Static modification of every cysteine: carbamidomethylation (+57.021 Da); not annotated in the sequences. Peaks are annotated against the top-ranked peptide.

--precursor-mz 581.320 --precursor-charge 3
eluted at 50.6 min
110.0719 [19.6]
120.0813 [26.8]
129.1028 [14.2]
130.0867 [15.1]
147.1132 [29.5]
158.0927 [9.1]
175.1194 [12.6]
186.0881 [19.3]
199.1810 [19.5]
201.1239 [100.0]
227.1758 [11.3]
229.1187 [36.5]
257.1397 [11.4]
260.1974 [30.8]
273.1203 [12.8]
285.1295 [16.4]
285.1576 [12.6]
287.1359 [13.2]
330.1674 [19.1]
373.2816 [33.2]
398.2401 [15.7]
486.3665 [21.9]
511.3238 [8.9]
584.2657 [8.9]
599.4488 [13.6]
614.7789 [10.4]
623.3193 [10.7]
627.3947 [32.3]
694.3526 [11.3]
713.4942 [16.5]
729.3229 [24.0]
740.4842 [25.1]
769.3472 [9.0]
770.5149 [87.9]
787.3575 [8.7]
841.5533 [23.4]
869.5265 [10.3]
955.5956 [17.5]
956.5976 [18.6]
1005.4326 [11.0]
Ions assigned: 129.1028 y1-H2O, 130.0867 y1-NH3, 147.1132 y1, 158.0927 GQ-CO internal, 186.0881 GQ internal, 199.1810 LI-CO internal, 201.1239 a2, 227.1758 LI internal, 229.1187 b2, 260.1974 y2, 273.1203 GQS internal, 285.1576 GNL internal, 287.1359 TGQ internal, 330.1674 b3, 373.2816 y3, 398.2401 GNLI internal, 486.3665 y4, 584.2657 b6-H2O, 599.4488 y5, 713.4942 y6, 769.3472 b8-H2O, 770.5149 y7, 787.3575 b8, 841.5533 y8, 955.5956 y9, 956.5976 y9 isotope
Sequence: N(deam)LTGQSGQNAGNLIILK
Confidence: very high
Modifications: deamidation on N1
Elemental formula: C74H128N22O26
Monoisotopic mass: 1740.9370 Da
Explained intensity: 73%
Bonds covered: 11 of 16
Protein's organism: Homo sapiens
Measured neutral mass: 1740.938 Da

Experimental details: The sample was taken from Homo sapiens. Proteolysis was carried out with trypsin. These are HCD spectra.